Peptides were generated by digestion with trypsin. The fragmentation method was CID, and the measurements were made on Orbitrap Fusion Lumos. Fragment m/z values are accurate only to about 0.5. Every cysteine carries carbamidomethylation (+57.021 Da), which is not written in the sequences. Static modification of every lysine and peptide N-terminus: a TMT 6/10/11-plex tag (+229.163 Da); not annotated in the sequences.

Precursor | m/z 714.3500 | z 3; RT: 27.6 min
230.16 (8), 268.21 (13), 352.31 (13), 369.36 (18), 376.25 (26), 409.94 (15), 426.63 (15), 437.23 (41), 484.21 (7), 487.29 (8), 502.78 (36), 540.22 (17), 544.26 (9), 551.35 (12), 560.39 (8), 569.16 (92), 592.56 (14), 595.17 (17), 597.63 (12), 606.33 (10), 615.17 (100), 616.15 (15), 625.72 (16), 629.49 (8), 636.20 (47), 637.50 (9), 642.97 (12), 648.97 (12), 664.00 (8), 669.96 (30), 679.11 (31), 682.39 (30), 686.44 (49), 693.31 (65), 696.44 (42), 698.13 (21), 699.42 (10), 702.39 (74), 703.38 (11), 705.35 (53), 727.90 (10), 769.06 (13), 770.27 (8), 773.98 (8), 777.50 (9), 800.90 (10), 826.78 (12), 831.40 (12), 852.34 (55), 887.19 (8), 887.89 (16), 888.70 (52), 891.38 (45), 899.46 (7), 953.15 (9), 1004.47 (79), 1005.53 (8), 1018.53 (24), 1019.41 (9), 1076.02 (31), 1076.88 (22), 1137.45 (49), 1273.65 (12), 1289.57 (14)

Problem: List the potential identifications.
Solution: GPCPSYLPSTPCPEPPR
Probability: 0.99

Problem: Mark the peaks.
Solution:
- 426.63: y7(2+)
- 544.26: b3
- 551.35: b8(2+)
- 560.39: y10-H2O(2+)
- 569.16: y10(2+)
- 595.17: y5 or b9(2+)
- 625.72: y11(2+)
- 636.20: b10-H2O(2+)
- 773.98: b12(2+)
- 852.34: y7
- 887.19: b14(2+)
- 891.38: b6
- 1004.47: b7
- 1005.53: b7 M+1
- 1137.45: y10
- 1289.57: b10

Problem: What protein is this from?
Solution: Cyclic AMP-responsive element-binding protein 3-like protein 3 (Creb3l3, Q91XE9), residues 124 to 140.

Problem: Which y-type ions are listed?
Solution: y7, y10 and y11.

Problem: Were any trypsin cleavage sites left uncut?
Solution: No.

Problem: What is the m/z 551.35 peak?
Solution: The peak at m/z 551.35 comes from b8(2+), that is, the first 8 residues (GPCPSYLP), charge 2+.